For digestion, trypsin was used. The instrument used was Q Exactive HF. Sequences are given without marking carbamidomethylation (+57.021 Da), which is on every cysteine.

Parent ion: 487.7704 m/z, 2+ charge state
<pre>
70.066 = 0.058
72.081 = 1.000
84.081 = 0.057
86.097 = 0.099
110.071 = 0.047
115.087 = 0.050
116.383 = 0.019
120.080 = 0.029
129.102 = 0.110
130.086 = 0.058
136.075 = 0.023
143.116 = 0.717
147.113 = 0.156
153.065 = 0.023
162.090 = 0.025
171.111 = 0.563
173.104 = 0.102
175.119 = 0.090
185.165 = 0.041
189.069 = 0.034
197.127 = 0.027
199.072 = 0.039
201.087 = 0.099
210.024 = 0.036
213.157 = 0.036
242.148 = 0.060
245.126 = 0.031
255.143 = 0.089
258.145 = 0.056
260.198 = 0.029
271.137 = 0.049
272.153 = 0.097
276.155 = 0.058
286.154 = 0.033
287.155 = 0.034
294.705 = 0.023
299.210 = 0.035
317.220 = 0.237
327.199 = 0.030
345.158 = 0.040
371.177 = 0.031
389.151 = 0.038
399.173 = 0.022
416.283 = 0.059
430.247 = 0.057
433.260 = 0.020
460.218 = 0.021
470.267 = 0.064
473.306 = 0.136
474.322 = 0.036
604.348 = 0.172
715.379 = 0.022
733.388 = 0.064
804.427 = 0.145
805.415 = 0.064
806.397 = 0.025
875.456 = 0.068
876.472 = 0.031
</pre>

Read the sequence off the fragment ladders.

The precursor ion (m/z 487.7704, charge 2+) has a neutral mass of 973.526 Da.

y series, C-terminal end first, starting from the mass of water plus a proton (19.018):
y1 147.113: +128.095 = K
y2 260.198: +113.085 = L/I
y3 317.220: +57.022 = G
y4 416.283: +99.063 = V
y5 473.306: +57.023 = G
y6 604.348: +131.042 = M
y7 733.388: +129.040 = E
y8 804.427: +71.039 = A
y9 875.456: +71.029 = A
Delta mass, final y ion to intact peptide (MH+): 99.08 = V

Beginning at a proton (1.007), read the b ions from the N-terminus:
b2 171.111: +170.104 = possibly A + V, or G + L/I (order not shown)
b3 242.148: +71.037 = A

VAAEMGVGIK is the matched peptide, and its calculated mass is 973.527 Da. The mass differences alone cannot distinguish L from I.

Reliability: very strong
Peak annotations:
imm(V) 72.08
imm(K-NH3) 84.08
imm(L/I) 86.10
y(1)-H2O 129.10
y(1)-NH3 130.09
a(2) 143.12
y(1) 147.11
b(2) 171.11
int(MG) 189.07
int(AE) 201.09
b(3) 242.15
y(2) 260.20
y(3) 317.22
int(GVGI) 327.20
int(MGVG) 345.16
y(4) 416.28
y(5) 473.31
y(6) 604.35
y(7)-H2O 715.38
y(7) 733.39
y(8) 804.43
y(9) 875.46